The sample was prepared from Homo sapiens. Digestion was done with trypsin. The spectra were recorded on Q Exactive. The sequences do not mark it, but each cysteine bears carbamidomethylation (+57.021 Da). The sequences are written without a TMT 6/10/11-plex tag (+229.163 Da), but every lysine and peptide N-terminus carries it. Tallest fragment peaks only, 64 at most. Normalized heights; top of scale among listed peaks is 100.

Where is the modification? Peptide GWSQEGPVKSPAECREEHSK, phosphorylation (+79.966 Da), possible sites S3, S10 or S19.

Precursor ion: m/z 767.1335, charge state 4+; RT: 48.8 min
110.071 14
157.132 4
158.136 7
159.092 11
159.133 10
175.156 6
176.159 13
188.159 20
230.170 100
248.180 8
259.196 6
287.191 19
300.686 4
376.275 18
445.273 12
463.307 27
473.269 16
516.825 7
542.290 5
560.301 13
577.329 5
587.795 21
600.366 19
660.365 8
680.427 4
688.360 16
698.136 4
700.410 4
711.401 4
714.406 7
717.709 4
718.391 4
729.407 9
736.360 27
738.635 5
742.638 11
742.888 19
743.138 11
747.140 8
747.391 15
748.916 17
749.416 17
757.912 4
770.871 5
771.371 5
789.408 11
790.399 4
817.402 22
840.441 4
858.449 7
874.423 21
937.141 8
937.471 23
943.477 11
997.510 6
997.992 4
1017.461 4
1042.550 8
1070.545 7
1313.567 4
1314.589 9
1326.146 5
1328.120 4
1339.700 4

b_4 at 688.360, b_5 at 817.402 and b_6 at 874.423 will fit S10 but will not fit S3. There is a fit between y_2 at 463.307, y_7++ at 587.795 and y_10++ at 736.360 and S10, and none between y_2 at 463.307, y_7++ at 587.795 and y_10++ at 736.360 and S19. Assigned site S10: GWSQEGPVKS[Phospho]PAECREEHSK.

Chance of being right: 0.99
Marked peaks:
immonium H 110.071
immonium W 159.092
intact tag 230.170
a_1 259.196
b_1 287.191
y_3++ 300.686
y_1 376.275
a_2 445.273
y_2 463.307
b_2 473.269
b_3-H2O 542.290
b_3 560.301
y_7++ 587.795
y_3 600.366
a_4 660.365
b_4 688.360
y_4-H2O 711.401
b_9++ 714.406
y_4 729.407
y_10++ 736.360
precursor-H3PO4++++ 742.638
precursor-H3PO4++++ isotope 742.888
precursor-H3PO4++++ 2nd isotope 743.138
b_10-H3PO4++ 748.916
b_10-H3PO4++ isotope 749.416
y_11-H3PO4++ 770.871
y_11-H3PO4++ isotope 771.371
a_5 789.408
b_5 817.402
y_5-H2O 840.441
y_5 858.449
b_6 874.423
b_13-H2O++ 937.471
a_8 1042.550
b_8 1070.545